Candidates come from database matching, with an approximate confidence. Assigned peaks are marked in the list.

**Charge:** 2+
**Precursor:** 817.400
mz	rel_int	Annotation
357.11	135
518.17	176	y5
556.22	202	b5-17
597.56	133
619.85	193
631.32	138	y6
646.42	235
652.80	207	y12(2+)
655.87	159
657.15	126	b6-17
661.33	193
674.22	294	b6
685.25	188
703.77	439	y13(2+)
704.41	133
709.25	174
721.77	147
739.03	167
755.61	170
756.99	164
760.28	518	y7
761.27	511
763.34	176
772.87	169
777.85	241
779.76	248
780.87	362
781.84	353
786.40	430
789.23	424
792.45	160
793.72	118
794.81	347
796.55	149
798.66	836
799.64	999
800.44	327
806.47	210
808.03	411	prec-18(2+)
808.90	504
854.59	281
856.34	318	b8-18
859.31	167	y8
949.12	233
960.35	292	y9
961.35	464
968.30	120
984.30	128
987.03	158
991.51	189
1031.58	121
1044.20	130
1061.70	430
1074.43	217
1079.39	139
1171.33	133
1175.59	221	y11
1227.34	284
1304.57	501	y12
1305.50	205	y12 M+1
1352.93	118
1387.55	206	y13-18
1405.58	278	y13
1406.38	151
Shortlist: {"VETENTTVELQEGGK": "99%"}
Modifications: none | Chemical formula: C67H112N18O29 | Theoretical neutral mass: 1632.7843 Da | Explained intensity: 28% | Bonds covered: 8 of 14 | From protein: KANL3/Tex30 alpha/beta hydrolase-like domain-containing protein (KP509_14G030600, A0A8T2T907) | Precursor neutral mass: 1632.785 Da

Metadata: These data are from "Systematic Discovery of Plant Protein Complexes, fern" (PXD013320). The sample originates from Ceratopteris richardii. Experimental condition: run type: fraction series; material: frond extract; extract: native extract, size exclusion chromatography. Enzyme used for proteolysis: trypsin. Acquired on Orbitrap Fusion. Fragments were measured at unit resolution, so match them within 0.5 m/z.